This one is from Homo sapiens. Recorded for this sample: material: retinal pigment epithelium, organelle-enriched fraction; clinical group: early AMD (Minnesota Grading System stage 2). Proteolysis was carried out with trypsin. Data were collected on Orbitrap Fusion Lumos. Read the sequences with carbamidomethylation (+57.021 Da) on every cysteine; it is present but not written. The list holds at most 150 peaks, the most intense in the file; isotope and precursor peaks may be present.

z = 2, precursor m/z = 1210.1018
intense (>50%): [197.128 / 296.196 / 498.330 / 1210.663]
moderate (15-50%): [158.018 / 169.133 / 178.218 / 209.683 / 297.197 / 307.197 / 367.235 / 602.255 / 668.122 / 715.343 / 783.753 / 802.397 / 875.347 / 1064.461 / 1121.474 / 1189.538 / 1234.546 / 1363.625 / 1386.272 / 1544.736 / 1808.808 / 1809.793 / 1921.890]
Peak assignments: 498.330: y5 | 602.255: b5 | 715.343: b6 | 1064.461: b9 | 1121.474: b10 | 1363.625: b12 | 1808.808: b17 | 1921.890: b18 | 296.196: internal PVV | 367.235: internal PVVA | 297.197: internal PVV 13C
Proposed sequence: TFSHELSDFGLESTAGEIPVVAI - 90%
Formula: C109H167N25O37 | Error: -2.7 ppm | Specificity: one end was not made by the enzyme